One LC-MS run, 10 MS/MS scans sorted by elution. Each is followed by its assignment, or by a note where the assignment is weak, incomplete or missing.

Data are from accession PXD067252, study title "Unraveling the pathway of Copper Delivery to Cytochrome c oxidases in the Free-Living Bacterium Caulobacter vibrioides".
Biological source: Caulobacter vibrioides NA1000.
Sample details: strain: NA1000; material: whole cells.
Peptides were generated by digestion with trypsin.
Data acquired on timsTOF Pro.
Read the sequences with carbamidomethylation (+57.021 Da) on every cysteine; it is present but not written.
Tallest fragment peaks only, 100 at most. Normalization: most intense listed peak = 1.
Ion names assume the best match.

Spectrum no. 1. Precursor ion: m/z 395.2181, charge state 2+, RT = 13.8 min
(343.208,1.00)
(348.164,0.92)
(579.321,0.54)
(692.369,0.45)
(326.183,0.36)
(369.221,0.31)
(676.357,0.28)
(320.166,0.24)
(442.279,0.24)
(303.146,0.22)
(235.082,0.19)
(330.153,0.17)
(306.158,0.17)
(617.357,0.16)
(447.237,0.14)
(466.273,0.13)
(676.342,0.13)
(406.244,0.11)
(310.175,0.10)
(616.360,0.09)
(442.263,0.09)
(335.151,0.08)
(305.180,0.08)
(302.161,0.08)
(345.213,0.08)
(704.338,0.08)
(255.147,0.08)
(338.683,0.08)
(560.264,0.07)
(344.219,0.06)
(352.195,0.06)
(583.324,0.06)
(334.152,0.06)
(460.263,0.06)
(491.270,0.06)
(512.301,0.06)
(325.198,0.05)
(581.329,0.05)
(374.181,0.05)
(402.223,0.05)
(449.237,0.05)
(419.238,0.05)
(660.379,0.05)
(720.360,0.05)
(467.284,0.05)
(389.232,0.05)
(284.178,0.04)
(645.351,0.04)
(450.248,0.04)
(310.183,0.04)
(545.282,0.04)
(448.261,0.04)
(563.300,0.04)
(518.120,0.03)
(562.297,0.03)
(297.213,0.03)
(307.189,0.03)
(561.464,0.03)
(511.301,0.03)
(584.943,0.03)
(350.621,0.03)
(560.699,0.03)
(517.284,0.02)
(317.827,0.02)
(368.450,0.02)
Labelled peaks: 235.08 int(D(-18.01)H), 320.17 a3, 325.20 y3-H2O, 326.18 y3-NH3, 330.15 b3-H2O, 334.15 int(D(-18.01)HV), 338.68 y6 2+, 343.21 y3, 348.16 b3, 419.24 a4, 442.28 y4, 447.24 b4, 676.36 y6
Proposed peptide: ID(-18.01)HVPAR
Reliability: 0.50

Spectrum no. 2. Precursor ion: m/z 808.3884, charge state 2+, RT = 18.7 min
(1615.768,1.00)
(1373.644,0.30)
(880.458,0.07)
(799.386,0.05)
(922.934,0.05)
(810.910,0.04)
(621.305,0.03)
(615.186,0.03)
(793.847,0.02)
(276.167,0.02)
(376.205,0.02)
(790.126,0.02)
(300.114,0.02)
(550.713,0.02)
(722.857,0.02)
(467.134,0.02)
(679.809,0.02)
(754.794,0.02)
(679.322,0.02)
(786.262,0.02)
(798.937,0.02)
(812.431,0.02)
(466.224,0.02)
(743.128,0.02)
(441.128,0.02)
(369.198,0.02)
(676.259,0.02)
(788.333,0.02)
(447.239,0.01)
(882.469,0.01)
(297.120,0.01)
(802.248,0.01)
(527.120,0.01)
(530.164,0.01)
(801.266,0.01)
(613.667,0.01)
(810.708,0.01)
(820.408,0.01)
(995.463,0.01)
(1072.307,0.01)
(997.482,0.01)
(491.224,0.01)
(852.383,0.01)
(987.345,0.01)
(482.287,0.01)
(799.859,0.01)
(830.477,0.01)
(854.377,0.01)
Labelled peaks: 276.17 y2, 466.22 b5-H2O, 621.31 b6, 799.39 precursor-H2O 2+, 880.46 y7, 995.46 y8, 1373.64 y12, 1615.77 precursor
Proposed peptide: EIPSGHDPSKYETR
Reliability: 0.35

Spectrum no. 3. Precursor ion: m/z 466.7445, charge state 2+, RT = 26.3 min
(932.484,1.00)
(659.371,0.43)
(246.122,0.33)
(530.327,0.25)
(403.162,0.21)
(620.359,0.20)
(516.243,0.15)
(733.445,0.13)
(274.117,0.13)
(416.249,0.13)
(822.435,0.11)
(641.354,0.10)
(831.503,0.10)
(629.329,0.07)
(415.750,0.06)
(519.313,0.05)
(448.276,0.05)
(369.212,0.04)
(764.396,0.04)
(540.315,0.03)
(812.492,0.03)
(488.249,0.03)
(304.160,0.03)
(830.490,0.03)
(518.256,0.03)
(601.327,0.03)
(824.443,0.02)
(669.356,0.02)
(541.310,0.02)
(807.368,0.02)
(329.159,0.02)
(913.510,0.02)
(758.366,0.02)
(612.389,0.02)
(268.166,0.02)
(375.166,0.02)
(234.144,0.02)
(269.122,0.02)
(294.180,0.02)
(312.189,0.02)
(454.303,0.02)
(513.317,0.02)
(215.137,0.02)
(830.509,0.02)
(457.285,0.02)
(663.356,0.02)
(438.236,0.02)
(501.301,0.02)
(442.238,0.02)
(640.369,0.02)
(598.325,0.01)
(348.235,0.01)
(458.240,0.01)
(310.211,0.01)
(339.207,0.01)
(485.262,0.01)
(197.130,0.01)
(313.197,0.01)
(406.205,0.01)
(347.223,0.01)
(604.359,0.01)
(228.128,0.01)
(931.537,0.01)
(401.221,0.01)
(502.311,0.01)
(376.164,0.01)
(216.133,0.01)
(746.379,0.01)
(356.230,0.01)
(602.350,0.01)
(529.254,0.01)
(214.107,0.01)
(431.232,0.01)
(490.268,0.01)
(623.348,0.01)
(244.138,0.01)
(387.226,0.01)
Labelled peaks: none
Proposed peptide: not identified

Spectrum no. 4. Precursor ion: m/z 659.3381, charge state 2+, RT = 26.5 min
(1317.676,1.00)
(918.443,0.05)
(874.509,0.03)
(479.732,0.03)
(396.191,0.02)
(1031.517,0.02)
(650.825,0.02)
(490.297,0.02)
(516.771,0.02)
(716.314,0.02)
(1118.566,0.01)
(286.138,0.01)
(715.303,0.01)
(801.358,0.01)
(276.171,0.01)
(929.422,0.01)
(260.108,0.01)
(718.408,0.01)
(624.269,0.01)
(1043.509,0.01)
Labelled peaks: 276.17 y2, 490.30 y4, 650.83 precursor-NH3 2+, 715.30 b7, 718.41 y6, 874.51 y7, 929.42 b9, 1118.57 y9, 1317.68 precursor
Proposed peptide: AGAEDRDITLTR
Reliability: 0.90

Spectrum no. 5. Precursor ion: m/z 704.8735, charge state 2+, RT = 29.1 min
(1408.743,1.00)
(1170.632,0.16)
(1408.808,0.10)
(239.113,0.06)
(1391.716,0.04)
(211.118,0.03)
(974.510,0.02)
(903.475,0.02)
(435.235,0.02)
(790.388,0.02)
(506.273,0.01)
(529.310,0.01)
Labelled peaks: none
Proposed peptide: unknown

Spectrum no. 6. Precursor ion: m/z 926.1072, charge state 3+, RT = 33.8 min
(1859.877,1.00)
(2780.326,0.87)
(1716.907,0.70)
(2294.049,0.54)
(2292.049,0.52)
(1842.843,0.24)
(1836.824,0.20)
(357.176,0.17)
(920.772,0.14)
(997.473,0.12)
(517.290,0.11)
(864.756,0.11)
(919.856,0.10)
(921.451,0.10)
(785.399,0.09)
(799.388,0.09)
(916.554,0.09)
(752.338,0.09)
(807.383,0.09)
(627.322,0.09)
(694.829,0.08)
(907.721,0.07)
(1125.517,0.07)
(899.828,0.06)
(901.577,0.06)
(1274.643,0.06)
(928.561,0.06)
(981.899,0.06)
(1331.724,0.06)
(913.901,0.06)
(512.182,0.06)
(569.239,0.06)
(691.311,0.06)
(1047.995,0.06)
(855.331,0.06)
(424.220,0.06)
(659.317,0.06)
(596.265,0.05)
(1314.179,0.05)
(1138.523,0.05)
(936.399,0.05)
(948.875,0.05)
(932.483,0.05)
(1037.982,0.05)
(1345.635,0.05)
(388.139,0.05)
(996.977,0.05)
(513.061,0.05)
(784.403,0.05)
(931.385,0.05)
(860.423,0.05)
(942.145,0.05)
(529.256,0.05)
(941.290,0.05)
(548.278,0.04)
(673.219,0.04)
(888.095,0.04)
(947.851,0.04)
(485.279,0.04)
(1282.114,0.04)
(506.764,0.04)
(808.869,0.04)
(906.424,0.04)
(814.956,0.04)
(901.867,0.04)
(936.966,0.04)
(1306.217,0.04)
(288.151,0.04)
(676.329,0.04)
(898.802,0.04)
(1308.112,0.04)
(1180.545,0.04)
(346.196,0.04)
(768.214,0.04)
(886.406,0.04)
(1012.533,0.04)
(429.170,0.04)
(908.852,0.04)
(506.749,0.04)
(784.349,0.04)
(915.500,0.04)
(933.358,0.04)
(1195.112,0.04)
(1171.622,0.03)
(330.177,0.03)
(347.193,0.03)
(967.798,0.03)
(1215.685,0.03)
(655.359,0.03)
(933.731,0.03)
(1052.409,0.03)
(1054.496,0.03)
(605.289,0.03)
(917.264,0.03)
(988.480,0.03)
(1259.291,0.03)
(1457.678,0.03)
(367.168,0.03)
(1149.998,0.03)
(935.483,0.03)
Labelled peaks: 347.19 y3, 357.18 b4, 485.28 b5, 506.75 b10 2+, 517.29 y5, 659.32 y13 2+, 694.83 b13 2+, 921.45 b18 2+, 996.98 y19 2+, 1054.50 y20 2+, 1150.00 b23-H2O 2+, 1180.55 y12, 1274.64 b12, 2292.05 y22
Proposed peptide: DAGLKPSDIN(+0.98)YVNAHGTSTMADGIEAK
Reliability: 0.40
Next best: DAGLKPSDINYVN(+0.98)AHGTSTMADGIEAK (0.30)
Positional isomers that this scan does not fully resolve.

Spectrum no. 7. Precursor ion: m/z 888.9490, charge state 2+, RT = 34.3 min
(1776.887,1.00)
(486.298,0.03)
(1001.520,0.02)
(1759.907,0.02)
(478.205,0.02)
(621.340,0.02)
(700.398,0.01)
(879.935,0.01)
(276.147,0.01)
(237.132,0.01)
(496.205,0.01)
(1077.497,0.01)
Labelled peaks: 237.13 b2, 276.15 b3-H2O, 478.21 b5, 486.30 y4, 700.40 y6, 879.94 precursor-H2O 2+, 1001.52 y9, 1077.50 b12, 1776.89 precursor
Proposed peptide: HVGSN(-17.03)GAGLSVDVDTIPR
Reliability: 0.40

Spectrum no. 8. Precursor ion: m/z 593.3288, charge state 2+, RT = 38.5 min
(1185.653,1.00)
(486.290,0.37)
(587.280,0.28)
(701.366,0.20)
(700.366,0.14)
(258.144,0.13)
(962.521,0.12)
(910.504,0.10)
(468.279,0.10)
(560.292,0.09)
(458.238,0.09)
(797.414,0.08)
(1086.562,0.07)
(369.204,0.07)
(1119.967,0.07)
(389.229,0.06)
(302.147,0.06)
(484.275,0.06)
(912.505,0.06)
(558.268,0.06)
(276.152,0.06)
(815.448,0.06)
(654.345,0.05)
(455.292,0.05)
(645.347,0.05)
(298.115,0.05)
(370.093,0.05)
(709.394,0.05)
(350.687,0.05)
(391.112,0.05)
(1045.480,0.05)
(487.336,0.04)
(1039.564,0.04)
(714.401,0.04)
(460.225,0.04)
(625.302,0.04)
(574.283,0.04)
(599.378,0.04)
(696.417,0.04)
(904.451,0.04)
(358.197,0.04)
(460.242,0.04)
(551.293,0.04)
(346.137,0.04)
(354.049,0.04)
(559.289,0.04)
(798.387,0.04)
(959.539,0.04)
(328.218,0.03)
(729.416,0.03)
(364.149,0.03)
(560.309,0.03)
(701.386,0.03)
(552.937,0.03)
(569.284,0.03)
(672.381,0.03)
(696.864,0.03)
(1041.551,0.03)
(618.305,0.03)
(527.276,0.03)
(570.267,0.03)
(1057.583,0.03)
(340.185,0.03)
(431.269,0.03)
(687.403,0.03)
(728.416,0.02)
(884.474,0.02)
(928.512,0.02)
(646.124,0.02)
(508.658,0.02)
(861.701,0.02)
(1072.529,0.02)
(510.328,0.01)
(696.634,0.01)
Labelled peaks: none
Proposed peptide: no confident match

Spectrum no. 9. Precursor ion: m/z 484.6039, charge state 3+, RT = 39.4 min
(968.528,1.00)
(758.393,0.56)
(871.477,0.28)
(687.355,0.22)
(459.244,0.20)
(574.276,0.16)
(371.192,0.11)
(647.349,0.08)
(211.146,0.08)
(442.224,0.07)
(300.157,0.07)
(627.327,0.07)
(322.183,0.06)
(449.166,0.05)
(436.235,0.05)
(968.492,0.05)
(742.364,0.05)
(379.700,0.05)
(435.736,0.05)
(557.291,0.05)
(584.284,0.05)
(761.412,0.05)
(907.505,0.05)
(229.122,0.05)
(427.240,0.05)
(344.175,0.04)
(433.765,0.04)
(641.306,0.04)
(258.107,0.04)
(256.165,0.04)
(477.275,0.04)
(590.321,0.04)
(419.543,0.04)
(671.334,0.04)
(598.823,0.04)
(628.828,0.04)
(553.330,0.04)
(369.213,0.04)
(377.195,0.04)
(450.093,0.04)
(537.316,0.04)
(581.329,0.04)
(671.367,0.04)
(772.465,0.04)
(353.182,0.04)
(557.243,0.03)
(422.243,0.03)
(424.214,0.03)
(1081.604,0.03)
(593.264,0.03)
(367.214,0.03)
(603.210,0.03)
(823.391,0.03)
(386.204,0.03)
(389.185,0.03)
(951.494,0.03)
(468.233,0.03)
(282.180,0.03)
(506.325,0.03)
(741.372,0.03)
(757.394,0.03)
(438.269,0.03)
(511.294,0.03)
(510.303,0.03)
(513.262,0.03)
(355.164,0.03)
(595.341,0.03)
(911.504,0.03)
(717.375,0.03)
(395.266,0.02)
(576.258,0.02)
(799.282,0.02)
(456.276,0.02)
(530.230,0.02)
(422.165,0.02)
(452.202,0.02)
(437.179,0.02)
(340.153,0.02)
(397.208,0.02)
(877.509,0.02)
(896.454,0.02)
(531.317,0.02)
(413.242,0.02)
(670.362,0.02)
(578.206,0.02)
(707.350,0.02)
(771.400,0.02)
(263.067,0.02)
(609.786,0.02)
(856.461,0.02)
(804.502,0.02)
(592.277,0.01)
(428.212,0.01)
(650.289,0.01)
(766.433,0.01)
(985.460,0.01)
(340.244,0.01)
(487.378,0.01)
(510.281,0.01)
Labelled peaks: 256.17 b3, 258.11 int(AAD), 282.18 int(PLA), 300.16 int(ADI), 322.18 y2, 353.18 b4-H2O, 371.19 b4, 379.70 y6 2+, 395.27 int(IPLA), 397.21 int(ADIP), 427.24 y7-H2O 2+, 436.24 y7 2+, 442.22 y3-NH3, 459.24 y3, 553.33 a6, 557.24 y4-NH3, 574.28 y4, 581.33 b6, 598.82 y10 2+, 647.35 int(PLAIDH), 687.36 y5, 741.37 y6-NH3, 758.39 y6, 871.48 y7, 951.49 y8-NH3, 968.53 y8, 1081.60 y9
Proposed peptide: LAADIPLAIDHFR
Reliability: 0.99

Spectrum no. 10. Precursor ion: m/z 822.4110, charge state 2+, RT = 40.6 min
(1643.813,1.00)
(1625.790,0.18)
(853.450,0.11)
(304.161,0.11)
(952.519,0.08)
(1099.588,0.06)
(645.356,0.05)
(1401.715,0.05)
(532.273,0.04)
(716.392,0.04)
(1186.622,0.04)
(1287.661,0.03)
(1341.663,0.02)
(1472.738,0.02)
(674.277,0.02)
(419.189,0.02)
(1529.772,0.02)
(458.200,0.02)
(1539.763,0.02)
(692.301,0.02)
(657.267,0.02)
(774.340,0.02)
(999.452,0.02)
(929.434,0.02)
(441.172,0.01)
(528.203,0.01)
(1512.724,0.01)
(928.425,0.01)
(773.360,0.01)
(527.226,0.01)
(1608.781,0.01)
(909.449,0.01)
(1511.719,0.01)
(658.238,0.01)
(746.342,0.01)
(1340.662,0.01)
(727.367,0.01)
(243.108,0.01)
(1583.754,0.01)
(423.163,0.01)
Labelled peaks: 243.11 b3, 304.16 y2, 419.19 y3, 441.17 b5-NH3, 458.20 b5, 527.23 b6-H2O, 528.20 b6-NH3, 532.27 y4, 645.36 y5, 692.30 b7, 716.39 y6, 773.36 b8-H2O, 774.34 b8-NH3, 853.45 y7, 928.43 b9, 952.52 y8, 999.45 b10, 1099.59 y9, 1186.62 y10, 1287.66 y11, 1340.66 b13, 1401.72 y12, 1472.74 y13, 1512.72 y14-NH3, 1529.77 y14, 1643.81 precursor
Proposed peptide: NGANTSFVHALLDER
Reliability: 0.99